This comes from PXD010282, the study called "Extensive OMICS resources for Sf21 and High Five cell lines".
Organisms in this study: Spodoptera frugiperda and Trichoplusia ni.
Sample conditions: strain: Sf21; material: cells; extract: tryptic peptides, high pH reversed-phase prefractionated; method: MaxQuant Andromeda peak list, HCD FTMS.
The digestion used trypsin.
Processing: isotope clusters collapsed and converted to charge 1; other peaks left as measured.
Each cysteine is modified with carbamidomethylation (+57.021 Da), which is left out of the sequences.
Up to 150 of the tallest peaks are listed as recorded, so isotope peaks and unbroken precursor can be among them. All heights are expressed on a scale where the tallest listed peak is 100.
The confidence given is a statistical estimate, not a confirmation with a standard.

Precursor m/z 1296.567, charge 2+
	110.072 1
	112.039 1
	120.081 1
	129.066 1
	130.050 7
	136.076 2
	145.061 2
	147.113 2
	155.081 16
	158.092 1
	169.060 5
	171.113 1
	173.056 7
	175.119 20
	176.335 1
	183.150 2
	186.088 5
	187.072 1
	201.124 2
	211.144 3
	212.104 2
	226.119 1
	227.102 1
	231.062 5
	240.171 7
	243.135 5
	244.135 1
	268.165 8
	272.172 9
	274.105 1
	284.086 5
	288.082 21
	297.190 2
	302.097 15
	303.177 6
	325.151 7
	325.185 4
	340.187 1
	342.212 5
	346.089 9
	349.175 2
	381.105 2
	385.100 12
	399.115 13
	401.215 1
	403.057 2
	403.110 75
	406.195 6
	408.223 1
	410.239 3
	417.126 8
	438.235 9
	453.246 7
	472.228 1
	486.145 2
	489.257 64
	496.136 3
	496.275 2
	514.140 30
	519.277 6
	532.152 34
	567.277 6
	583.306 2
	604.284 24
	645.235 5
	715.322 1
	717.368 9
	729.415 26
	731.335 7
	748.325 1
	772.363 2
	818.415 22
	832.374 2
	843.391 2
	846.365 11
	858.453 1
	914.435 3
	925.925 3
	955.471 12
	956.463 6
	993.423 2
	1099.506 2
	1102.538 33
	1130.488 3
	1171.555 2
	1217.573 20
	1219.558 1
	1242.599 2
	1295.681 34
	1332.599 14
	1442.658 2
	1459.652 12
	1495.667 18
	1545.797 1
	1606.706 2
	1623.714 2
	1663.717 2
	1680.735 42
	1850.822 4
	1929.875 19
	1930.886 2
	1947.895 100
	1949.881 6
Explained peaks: 175.119 (y1 +R), 303.177 (y2 +Q), 489.257 (y3 +W), 604.284 (y4 +D), 717.368 (y5 +I), 818.415 (y6 +T), 955.471 (y7 +H), 1102.538 (y8 +F), 1217.573 (y9 +D), 1332.599 (y10 +D), 1495.667 (y11 +Y), 748.325 (y11++), 1623.714 (y12 +Q), 1680.735 (y13 +G), 1850.822 (y15 +GI), 925.925 (y15++), 1947.895 (y16 +P), 130.050 (b1 +[+42.0106]-S), 187.072 (b2 +G), 302.097 (b3 +D), 417.126 (b4 +D), 532.152 (b5 +D), 645.235 (b6 +I), 158.092 (y1-NH3), 472.228 (y3-NH3), 1606.706 (y12-NH3), 1663.717 (y13-NH3), 1929.875 (y16-H2O), 169.060 (b2-H2O), 284.086 (b3-H2O), 399.115 (b4-H2O), 514.140 (b5-H2O), 274.105 (a3), 145.061 (internal GD-CO), 155.081 (internal PG), 171.113 (internal GI), 173.056 (internal GD), 183.150 (internal IP-CO), 186.088 (internal GQ), 211.144 (internal IP), 231.062 (internal DD), 268.165 (internal IPG), 288.082 (internal GDD), 325.185 (internal PGIG), 346.089 (internal DDD), 403.110 (internal GDDD), 453.246 (internal PGIGQ), 110.072 (immonium H), 120.081 (immonium F), 136.076 (immonium Y), 1930.886 (y16-H2O iso1)
Candidate: [+42.0106]-SGDDDIPGIGQYDDFHTIDWQR
Conf.: confident, 99%
Next best: none found
Chemical formula: C113H158N30O41
Calculated monoisotopic mass: 2591.1201 Da
Matched intensity: 75%
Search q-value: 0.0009
Precursor neutral mass: 2591.119 Da
Residues whose order the peaks leave open: G8-I9